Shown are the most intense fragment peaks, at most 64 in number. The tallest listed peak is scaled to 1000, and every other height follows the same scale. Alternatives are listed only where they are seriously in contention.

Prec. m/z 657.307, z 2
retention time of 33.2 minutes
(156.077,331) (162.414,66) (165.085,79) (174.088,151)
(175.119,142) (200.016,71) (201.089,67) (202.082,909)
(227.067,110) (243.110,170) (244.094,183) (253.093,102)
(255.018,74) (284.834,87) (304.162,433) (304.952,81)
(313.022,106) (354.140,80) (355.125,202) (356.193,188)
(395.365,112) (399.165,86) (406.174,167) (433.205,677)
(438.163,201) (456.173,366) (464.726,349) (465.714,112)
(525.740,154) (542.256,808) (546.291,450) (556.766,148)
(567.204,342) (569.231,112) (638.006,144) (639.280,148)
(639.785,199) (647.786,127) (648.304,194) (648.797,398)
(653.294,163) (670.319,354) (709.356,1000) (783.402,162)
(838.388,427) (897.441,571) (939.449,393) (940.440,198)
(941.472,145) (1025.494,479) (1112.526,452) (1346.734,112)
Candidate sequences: {"NSSGANLQGELSH": 0.99}
Modifications: none
Calculated monoisotopic mass: 1312.6008 Da
Cleavages seen: 9 of 12
From protein: Zinc finger ZZ-type and EF-hand domain-containing protein 1 (ZZEF1, O43149)
Location: 142-154
Organism: Homo sapiens
Measured neutral mass: 1312.599 Da
Order not shown by the fragments: N1-S2, G4-A5, G9-E10
Ions assigned: 156.077 (y1), 174.088 (a2), 202.082 (b2), 243.110 (y2), 356.193 (y3), 399.165 (b5-H2O), 542.256 (y5), 556.766 (y11^2+), 648.304 (prec-H2O^2+), 648.797 (prec-NH3^2+), 653.294 (y6-NH3), 670.319 (y6), 783.402 (y7), 897.441 (y8), 1025.494 (y10), 1112.526 (y11)

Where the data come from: The sample was taken from Homo sapiens. Precursor fragmentation: HCD.